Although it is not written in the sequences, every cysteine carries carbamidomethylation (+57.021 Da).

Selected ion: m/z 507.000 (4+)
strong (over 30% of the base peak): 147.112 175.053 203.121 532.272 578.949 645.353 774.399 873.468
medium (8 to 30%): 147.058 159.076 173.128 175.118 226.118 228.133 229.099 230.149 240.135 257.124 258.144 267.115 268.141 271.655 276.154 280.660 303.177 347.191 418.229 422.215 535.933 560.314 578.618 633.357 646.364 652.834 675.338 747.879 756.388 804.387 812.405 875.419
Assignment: (carb)-MVQEAEKYKAEDEKQR
Estimated confidence: 99%
Also possible: none close
Mods: carbamylation on the N-terminus
Calculated mass: 2023.9633 Da
Matched intensity: 24%
Stretches of unproven order: V2-Q3, A5-K9, E13-K14
Labelled peaks:
147.06 → a1
175.05 → b1
175.12 → y1
271.66 → y4-H2O^2+
280.66 → y4^2+
303.18 → y2
560.31 → y4
675.34 → y5
747.88 → y12^2+
804.39 → y6
812.41 → y13^2+
875.42 → y7

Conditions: Material from Homo sapiens was analysed. Recorded for this sample: material: cultured cells; fraction: HILIC fraction 13. Digestion protease: trypsin. Dissociation method: HCD.